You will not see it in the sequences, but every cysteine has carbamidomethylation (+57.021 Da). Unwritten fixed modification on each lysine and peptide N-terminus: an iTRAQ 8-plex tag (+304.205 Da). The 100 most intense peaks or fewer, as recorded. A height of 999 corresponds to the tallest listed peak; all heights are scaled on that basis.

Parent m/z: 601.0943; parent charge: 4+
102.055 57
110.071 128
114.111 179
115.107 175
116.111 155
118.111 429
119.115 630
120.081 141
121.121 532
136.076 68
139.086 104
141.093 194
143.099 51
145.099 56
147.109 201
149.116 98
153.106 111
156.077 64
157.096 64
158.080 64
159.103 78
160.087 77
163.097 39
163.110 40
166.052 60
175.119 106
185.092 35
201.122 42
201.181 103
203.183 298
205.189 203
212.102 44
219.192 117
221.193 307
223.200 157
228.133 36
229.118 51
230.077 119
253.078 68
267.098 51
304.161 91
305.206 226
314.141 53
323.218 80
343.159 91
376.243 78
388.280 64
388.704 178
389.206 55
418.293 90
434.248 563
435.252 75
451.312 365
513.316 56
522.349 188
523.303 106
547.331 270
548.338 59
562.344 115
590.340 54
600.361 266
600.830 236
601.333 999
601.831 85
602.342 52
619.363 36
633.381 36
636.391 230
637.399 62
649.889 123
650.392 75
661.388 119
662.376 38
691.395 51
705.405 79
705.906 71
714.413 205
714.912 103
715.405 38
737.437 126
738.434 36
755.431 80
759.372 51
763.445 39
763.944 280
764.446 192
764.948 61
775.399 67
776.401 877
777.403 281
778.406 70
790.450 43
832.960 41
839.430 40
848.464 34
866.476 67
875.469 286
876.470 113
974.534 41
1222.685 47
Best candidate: EINDVVEKETNAK
Certainty: 99%
Lower-ranked matches: none
Modified residues: only the fixed ones | Formula: C83[13C]21H177N26[15N]3O34 | Error: -6.1 ppm | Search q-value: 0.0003 | Residues the ladder does not order: N3-D4
Labelled peaks:
451.312: y1
522.349: y2
636.391: y3
737.437: y4
866.476: y5
649.889: y6++
714.413: y7++
763.944: y8++
434.248: b1
547.331: b2
776.401: b4
875.469: b5
974.534: b6
832.960: b9++
619.363: y3-NH3
848.464: y5-H2O
705.405: y7-H2O++
755.431: y8-NH3++
759.372: b4-NH3
633.381: a3
201.122: internal VE-CO
228.133: internal IN
229.118: internal VE
343.159: internal IND
562.344: internal EK
790.450: internal VEKE
102.055: imm E
114.111: tag reporter
115.107: tag reporter
116.111: tag reporter
118.111: tag reporter
119.115: tag reporter
121.121: tag reporter
435.252: b1 iso1
548.338: b2 iso1
637.399: y3 iso1
650.392: y6++ iso1
705.906: y7-H2O++ iso1
714.912: y7++ iso1
738.434: y4 iso1
764.446: y8++ iso1
764.948: y8++ iso2
777.403: b4 iso1
778.406: b4 iso2
876.470: b5 iso1

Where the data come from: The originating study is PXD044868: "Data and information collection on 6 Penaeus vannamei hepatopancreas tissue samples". The sample originates from Penaeus vannamei. Conditions of this sample: material: hepatopancreas; treatment: white spot syndrome virus infection; time: 12 h post infection. Proteins were digested with trypsin. The mass spectrometer used for acquisition was Q Exactive HF.